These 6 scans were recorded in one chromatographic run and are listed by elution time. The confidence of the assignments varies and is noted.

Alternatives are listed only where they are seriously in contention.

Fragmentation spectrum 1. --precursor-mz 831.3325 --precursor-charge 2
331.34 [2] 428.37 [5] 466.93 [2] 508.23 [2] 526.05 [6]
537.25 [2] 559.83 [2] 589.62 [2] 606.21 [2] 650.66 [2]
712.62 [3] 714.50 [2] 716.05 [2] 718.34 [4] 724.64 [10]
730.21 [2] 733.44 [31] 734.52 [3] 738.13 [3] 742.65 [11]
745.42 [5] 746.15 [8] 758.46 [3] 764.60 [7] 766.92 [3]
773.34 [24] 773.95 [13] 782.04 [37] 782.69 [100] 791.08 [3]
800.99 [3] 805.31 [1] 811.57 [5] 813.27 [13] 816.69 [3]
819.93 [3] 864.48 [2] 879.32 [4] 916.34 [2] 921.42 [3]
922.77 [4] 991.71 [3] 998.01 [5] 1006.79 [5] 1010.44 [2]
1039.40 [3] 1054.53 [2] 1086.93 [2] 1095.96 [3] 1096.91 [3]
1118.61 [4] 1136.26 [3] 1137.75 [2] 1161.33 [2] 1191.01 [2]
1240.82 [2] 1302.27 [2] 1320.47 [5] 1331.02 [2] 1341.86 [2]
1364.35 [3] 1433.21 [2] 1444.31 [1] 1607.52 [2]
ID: RS[Phospho]SDGSLS[Phospho]HEDLAK
Confidence: likely
Alternatives: RSS[Phospho]DGSLS[Phospho]HEDLAK [long shot]
Ion assignments (best match):
331.34 [2][?] 428.37 [5][?] 466.93 [2][?] 508.23 [2][?] 526.05 [6][b4]
537.25 [2][?] 559.83 [2][?] 589.62 [2][?] 606.21 [2][?] 650.66 [2][?]
712.62 [3][?] 714.50 [2][?] 716.05 [2][?] 718.34 [4][?] 724.64 [10][?]
730.21 [2][?] 733.44 [31][?] 734.52 [3][?] 738.13 [3][?] 742.65 [11][?]
745.42 [5][?] 746.15 [8][?] 758.46 [3][?] 764.60 [7][?] 766.92 [3][?]
773.34 [24][?] 773.95 [13][?] 782.04 [37][?] 782.69 [100][prec-H3PO4(2+)] 791.08 [3][?]
800.99 [3][?] 805.31 [1][?] 811.57 [5][?] 813.27 [13][?] 816.69 [3][?]
819.93 [3][?] 864.48 [2][?] 879.32 [4][y7] 916.34 [2][?] 921.42 [3][?]
922.77 [4][?] 991.71 [3][?] 998.01 [5][?] 1006.79 [5][?] 1010.44 [2][?]
1039.40 [3][?] 1054.53 [2][?] 1086.93 [2][?] 1095.96 [3][?] 1096.91 [3][?]
1118.61 [4][?] 1136.26 [3][?] 1137.75 [2][?] 1161.33 [2][?] 1191.01 [2][?]
1240.82 [2][?] 1302.27 [2][?] 1320.47 [5][y12-H2O] 1331.02 [2][?] 1341.86 [2][?]
1364.35 [3][?] 1433.21 [2][?] 1444.31 [1][?] 1607.52 [2][?]

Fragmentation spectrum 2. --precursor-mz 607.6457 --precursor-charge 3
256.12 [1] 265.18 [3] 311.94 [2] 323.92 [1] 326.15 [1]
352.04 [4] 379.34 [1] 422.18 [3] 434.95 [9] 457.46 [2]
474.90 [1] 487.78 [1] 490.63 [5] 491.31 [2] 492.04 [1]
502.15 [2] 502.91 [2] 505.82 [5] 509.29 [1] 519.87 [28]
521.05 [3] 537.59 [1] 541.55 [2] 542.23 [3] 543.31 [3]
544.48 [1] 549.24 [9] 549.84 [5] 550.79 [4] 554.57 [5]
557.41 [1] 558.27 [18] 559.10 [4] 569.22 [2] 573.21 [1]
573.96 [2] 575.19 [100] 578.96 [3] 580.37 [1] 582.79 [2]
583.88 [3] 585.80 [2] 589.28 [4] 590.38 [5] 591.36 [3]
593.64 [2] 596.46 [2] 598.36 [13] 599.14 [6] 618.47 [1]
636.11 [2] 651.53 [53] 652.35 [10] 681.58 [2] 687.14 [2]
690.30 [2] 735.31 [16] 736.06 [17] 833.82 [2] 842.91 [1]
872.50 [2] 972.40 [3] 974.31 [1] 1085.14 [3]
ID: S[Phospho]PSPAPPPPPPPPPPRR
Confidence: likely
Alternatives: SPS[Phospho]PAPPPPPPPPPPRR [long shot]
Ion assignments (best match):
256.12 [1][?] 265.18 [3][b2] 311.94 [2][?] 323.92 [1][?] 326.15 [1][?]
352.04 [4][b3] 379.34 [1][?] 422.18 [3][b5-H3PO4] 434.95 [9][y12(3+)] 457.46 [2][?]
474.90 [1][?] 487.78 [1][?] 490.63 [5][?] 491.31 [2][?] 492.04 [1][?]
502.15 [2][b5-H2O] 502.91 [2][?] 505.82 [5][y9(2+)] 509.29 [1][?] 519.87 [28][y15(3+)]
521.05 [3][?] 537.59 [1][?] 541.55 [2][?] 542.23 [3][?] 543.31 [3][?]
544.48 [1][?] 549.24 [9][?] 549.84 [5][?] 550.79 [4][?] 554.57 [5][y10(2+)]
557.41 [1][?] 558.27 [18][?] 559.10 [4][?] 569.22 [2][?] 573.21 [1][?]
573.96 [2][?] 575.19 [100][prec-H3PO4(3+)] 578.96 [3][?] 580.37 [1][?] 582.79 [2][?]
583.88 [3][?] 585.80 [2][?] 589.28 [4][a6] 590.38 [5][?] 591.36 [3][?]
593.64 [2][?] 596.46 [2][?] 598.36 [13][?] 599.14 [6][?] 618.47 [1][?]
636.11 [2][?] 651.53 [53][y12(2+)] 652.35 [10][?] 681.58 [2][?] 687.14 [2][?]
690.30 [2][?] 735.31 [16][y14(2+)] 736.06 [17][?] 833.82 [2][?] 842.91 [1][?]
872.50 [2][?] 972.40 [3][?] 974.31 [1][?] 1085.14 [3][?]

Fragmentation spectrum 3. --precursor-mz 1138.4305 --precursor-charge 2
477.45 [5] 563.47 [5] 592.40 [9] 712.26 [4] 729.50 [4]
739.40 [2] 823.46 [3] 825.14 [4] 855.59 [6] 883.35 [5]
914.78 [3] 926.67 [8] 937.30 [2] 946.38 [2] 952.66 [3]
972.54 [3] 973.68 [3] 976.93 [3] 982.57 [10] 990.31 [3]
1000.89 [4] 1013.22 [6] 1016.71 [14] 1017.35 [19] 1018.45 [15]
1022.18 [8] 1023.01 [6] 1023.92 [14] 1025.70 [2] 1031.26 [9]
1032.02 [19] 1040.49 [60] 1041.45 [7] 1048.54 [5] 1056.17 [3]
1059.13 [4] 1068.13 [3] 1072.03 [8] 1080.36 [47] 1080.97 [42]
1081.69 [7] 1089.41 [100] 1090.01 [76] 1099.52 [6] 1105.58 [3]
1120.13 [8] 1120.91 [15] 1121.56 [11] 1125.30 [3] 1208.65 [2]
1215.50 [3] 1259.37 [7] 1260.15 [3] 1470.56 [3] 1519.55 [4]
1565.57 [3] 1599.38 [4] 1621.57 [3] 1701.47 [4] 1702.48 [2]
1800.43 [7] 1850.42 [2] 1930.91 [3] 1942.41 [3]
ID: KTS[Phospho]FDENDS[Phospho]EELEDKDSK
Confidence: likely
Alternatives: KTS[Phospho]FDENDSEELEDKDS[Phospho]K [long shot]; KT[Phospho]SFDENDS[Phospho]EELEDKDSK [long shot]
Ion assignments (best match):
477.45 [5][y4] 563.47 [5][?] 592.40 [9][y5] 712.26 [4][?] 729.50 [4][b12-H3PO4(2+)]
739.40 [2][?] 823.46 [3][?] 825.14 [4][?] 855.59 [6][?] 883.35 [5][?]
914.78 [3][?] 926.67 [8][?] 937.30 [2][?] 946.38 [2][y8-NH3] 952.66 [3][?]
972.54 [3][?] 973.68 [3][?] 976.93 [3][?] 982.57 [10][?] 990.31 [3][?]
1000.89 [4][?] 1013.22 [6][?] 1016.71 [14][b17-H3PO4(2+)] 1017.35 [19][b8] 1018.45 [15][b8 isotope]
1022.18 [8][?] 1023.01 [6][?] 1023.92 [14][y16(2+)] 1025.70 [2][?] 1031.26 [9][?]
1032.02 [19][?] 1040.49 [60][?] 1041.45 [7][?] 1048.54 [5][?] 1056.17 [3][?]
1059.13 [4][?] 1068.13 [3][?] 1072.03 [8][?] 1080.36 [47][?] 1080.97 [42][?]
1081.69 [7][?] 1089.41 [100][prec-H3PO4(2+)] 1090.01 [76][?] 1099.52 [6][?] 1105.58 [3][?]
1120.13 [8][?] 1120.91 [15][?] 1121.56 [11][?] 1125.30 [3][?] 1208.65 [2][?]
1215.50 [3][b10-H3PO4] 1259.37 [7][y10] 1260.15 [3][?] 1470.56 [3][y12-H2O] 1519.55 [4][y13-H3PO4]
1565.57 [3][?] 1599.38 [4][?] 1621.57 [3][?] 1701.47 [4][b14-H3PO4] 1702.48 [2][b14-H3PO4 isotope]
1800.43 [7][?] 1850.42 [2][?] 1930.91 [3][?] 1942.41 [3][?]

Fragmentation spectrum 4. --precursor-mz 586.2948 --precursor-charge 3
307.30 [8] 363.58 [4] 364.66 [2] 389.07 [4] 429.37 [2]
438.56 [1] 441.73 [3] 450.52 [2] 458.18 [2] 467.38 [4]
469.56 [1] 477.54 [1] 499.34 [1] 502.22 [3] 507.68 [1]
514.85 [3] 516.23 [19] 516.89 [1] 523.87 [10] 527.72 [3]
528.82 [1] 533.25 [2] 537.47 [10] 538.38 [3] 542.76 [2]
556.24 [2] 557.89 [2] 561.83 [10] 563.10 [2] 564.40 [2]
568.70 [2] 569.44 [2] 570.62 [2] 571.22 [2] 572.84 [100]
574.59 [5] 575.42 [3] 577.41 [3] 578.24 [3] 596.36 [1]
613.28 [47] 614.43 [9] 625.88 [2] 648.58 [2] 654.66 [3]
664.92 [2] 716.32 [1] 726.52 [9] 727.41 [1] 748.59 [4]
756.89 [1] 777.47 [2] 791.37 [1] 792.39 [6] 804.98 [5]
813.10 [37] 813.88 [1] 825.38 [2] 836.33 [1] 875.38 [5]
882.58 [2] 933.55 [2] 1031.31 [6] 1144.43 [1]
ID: RGAPSS[Phospho]PAAGVLPSPQGK
Confidence: very likely
Alternatives: RGAPS[Phospho]SPAAGVLPSPQGK [long shot]
Intensity explained: 58%
Ion assignments (best match):
307.30 [8][y6(2+)] 363.58 [4][?] 364.66 [2][?] 389.07 [4][b9-H3PO4(2+)] 429.37 [2][?]
438.56 [1][?] 441.73 [3][y9(2+)] 450.52 [2][?] 458.18 [2][?] 467.38 [4][b11-H3PO4(2+)]
469.56 [1][?] 477.54 [1][?] 499.34 [1][?] 502.22 [3][?] 507.68 [1][?]
514.85 [3][?] 516.23 [19][y5] 516.89 [1][?] 523.87 [10][b12-H3PO4(2+)] 527.72 [3][?]
528.82 [1][?] 533.25 [2][?] 537.47 [10][?] 538.38 [3][?] 542.76 [2][?]
556.24 [2][?] 557.89 [2][?] 561.83 [10][?] 563.10 [2][?] 564.40 [2][?]
568.70 [2][?] 569.44 [2][?] 570.62 [2][?] 571.22 [2][?] 572.84 [100][b12(2+)]
574.59 [5][?] 575.42 [3][?] 577.41 [3][?] 578.24 [3][?] 596.36 [1][?]
613.28 [47][y6] 614.43 [9][y6 isotope] 625.88 [2][?] 648.58 [2][?] 654.66 [3][?]
664.92 [2][?] 716.32 [1][?] 726.52 [9][y7] 727.41 [1][y7 isotope] 748.59 [4][?]
756.89 [1][?] 777.47 [2][?] 791.37 [1][?] 792.39 [6][?] 804.98 [5][?]
813.10 [37][?] 813.88 [1][?] 825.38 [2][?] 836.33 [1][?] 875.38 [5][b9]
882.58 [2][?] 933.55 [2][?] 1031.31 [6][b11] 1144.43 [1][?]

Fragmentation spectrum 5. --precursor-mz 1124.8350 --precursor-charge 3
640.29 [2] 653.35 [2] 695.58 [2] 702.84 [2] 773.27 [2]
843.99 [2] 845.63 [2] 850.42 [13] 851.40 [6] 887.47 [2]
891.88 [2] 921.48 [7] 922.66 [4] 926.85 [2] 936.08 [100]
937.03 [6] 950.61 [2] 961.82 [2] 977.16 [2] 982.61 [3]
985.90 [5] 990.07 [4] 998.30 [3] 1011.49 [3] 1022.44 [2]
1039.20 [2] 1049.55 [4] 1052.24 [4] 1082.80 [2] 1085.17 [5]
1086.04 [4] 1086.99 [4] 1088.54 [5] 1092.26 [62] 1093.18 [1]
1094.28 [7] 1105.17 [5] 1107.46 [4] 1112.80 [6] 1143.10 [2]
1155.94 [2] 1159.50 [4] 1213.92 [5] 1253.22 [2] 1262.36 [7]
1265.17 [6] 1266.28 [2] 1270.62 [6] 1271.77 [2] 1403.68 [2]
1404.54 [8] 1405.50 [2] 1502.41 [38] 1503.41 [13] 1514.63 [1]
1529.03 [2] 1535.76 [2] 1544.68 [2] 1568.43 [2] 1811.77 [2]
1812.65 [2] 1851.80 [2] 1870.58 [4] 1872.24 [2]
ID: LRS[Phospho]YEDMIGEEVPPDQYYWAPLAQHER
Confidence: very likely
Alternatives: LRSY[Phospho]EDMIGEEVPPDQYYWAPLAQHER [long shot]
Intensity explained: 67%
Ion assignments (best match):
640.29 [2][y5] 653.35 [2][?] 695.58 [2][?] 702.84 [2][?] 773.27 [2][?]
843.99 [2][?] 845.63 [2][?] 850.42 [13][y7] 851.40 [6][y7 isotope] 887.47 [2][?]
891.88 [2][?] 921.48 [7][?] 922.66 [4][?] 926.85 [2][?] 936.08 [100][y15(2+)]
937.03 [6][?] 950.61 [2][?] 961.82 [2][?] 977.16 [2][?] 982.61 [3][?]
985.90 [5][?] 990.07 [4][?] 998.30 [3][?] 1011.49 [3][?] 1022.44 [2][?]
1039.20 [2][?] 1049.55 [4][?] 1052.24 [4][?] 1082.80 [2][?] 1085.17 [5][?]
1086.04 [4][?] 1086.99 [4][?] 1088.54 [5][b8] 1092.26 [62][prec-H3PO4(3+)] 1093.18 [1][?]
1094.28 [7][?] 1105.17 [5][?] 1107.46 [4][y9] 1112.80 [6][?] 1143.10 [2][y19(2+)]
1155.94 [2][?] 1159.50 [4][?] 1213.92 [5][?] 1253.22 [2][?] 1262.36 [7][?]
1265.17 [6][y21(2+)] 1266.28 [2][?] 1270.62 [6][y10] 1271.77 [2][y10 isotope] 1403.68 [2][b11]
1404.54 [8][b12-H3PO4] 1405.50 [2][b12-H3PO4 isotope] 1502.41 [38][b12] 1503.41 [13][b12 isotope] 1514.63 [1][?]
1529.03 [2][?] 1535.76 [2][?] 1544.68 [2][?] 1568.43 [2][?] 1811.77 [2][b15]
1812.65 [2][b15 isotope] 1851.80 [2][?] 1870.58 [4][?] 1872.24 [2][?]

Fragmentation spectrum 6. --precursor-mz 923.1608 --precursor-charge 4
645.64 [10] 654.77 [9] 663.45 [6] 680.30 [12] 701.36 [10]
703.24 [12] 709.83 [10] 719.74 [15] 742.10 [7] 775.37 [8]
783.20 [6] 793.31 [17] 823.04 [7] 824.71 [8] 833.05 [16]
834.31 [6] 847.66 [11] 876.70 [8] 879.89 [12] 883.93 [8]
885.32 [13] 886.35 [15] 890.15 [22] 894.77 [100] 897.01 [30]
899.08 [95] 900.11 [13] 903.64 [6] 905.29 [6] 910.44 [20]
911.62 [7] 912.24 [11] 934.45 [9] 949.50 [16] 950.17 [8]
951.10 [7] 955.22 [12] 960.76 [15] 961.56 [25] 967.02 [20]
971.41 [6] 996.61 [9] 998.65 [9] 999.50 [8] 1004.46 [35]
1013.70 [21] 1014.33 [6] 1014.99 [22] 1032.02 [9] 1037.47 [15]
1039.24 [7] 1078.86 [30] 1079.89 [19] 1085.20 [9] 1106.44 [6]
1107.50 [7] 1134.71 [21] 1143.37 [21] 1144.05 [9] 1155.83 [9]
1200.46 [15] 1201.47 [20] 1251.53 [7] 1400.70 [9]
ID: NHTPMVINS[Phospho]DTDEEEEEEEEEVSAALTLAHLK
Confidence: likely
Alternatives: NHTPMVINSDT[Phospho]DEEEEEEEEEVSAALTLAHLK [long shot]
Ion assignments (best match):
645.64 [10][?] 654.77 [9][?] 663.45 [6][?] 680.30 [12][b6] 701.36 [10][?]
703.24 [12][b12(2+)] 709.83 [10][?] 719.74 [15][?] 742.10 [7][?] 775.37 [8][b7-H2O]
783.20 [6][b14-H3PO4(2+)] 793.31 [17][b7] 823.04 [7][?] 824.71 [8][?] 833.05 [16][?]
834.31 [6][?] 847.66 [11][?] 876.70 [8][?] 879.89 [12][?] 883.93 [8][?]
885.32 [13][y16(2+)] 886.35 [15][?] 890.15 [22][?] 894.77 [100][?] 897.01 [30][b15(2+)]
899.08 [95][prec-H3PO4(4+)] 900.11 [13][?] 903.64 [6][?] 905.29 [6][?] 910.44 [20][?]
911.62 [7][?] 912.24 [11][?] 934.45 [9][?] 949.50 [16][y17(2+)] 950.17 [8][?]
951.10 [7][?] 955.22 [12][?] 960.76 [15][?] 961.56 [25][b16(2+)] 967.02 [20][?]
971.41 [6][?] 996.61 [9][?] 998.65 [9][?] 999.50 [8][?] 1004.46 [35][y26(3+)]
1013.70 [21][?] 1014.33 [6][y18(2+)] 1014.99 [22][?] 1032.02 [9][?] 1037.47 [15][?]
1039.24 [7][?] 1078.86 [30][y19(2+)] 1079.89 [19][?] 1085.20 [9][?] 1106.44 [6][?]
1107.50 [7][?] 1134.71 [21][?] 1143.37 [21][y20(2+)] 1144.05 [9][?] 1155.83 [9][?]
1200.46 [15][y21(2+)] 1201.47 [20][?] 1251.53 [7][?] 1400.70 [9][?]

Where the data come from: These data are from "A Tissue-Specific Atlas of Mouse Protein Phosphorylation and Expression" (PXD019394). The sample was prepared from Mus musculus. Experimental condition: run type: fraction series; material: testis; extract: phosphopeptides, SCX-IMAC enrichment; fraction: 10. Cleaved with trypsin. Data were collected with CID fragmentation on LTQ Orbitrap. Fragments were measured at unit resolution, so match them within 0.5 m/z.